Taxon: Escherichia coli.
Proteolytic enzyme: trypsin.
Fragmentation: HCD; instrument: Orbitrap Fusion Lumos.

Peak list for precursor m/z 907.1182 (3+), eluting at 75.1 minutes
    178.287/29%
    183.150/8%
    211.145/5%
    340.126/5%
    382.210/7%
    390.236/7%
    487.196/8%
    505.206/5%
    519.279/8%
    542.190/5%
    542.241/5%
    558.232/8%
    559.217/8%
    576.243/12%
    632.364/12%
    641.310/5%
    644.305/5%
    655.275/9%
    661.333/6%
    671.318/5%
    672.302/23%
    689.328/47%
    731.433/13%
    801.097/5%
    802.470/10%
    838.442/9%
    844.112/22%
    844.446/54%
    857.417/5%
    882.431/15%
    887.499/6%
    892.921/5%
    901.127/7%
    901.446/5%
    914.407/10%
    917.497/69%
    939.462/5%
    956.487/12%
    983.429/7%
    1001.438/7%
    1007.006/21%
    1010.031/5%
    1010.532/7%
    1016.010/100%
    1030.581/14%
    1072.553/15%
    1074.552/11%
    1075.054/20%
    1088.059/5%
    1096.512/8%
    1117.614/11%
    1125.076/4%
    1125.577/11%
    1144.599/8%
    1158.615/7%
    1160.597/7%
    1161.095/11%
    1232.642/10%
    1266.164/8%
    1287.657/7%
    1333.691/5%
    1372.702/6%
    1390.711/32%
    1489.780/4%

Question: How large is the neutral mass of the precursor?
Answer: 2718.333 Da [(m/z − 1.00728) × 3].

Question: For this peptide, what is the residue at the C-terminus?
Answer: Lysine (K)

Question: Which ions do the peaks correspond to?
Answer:
internal LP-CO	183.150
internal LP	211.145
b3-H2O+	340.126
internal PAVN	382.210
y4+	390.236
b4-H2O+	487.196
b4+	505.206
y5+	519.279
internal PAVNC(+57.02)	542.241
b5-H2O+	558.232
b5-NH3+	559.217
b5+	576.243
y6+	632.364
internal PAVNC(+57.02)V	641.310
a6+	661.333
b6-H2O+	671.318
b6-NH3+	672.302
b6+	689.328
y7+	731.433
y8+	802.470
b8+	857.417
y17++	882.431
prec-NH3+++	901.446
y9+	917.497
b9-NH3+	939.462
b9+	956.487
y20-H2O++	1007.006
y20++	1016.010
y10+	1030.581
y21++	1072.553
y11+	1117.614
y12+	1232.642
y13+	1333.691
y14-H2O+	1372.702
y14+	1390.711
y15+	1489.780

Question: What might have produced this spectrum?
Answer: ENNFALPAVNC(+57.02)VGTDSIN(+0.98)AVLETAAK, high, 99%

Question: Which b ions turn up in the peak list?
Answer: b4, b5, b6, b8 and b9.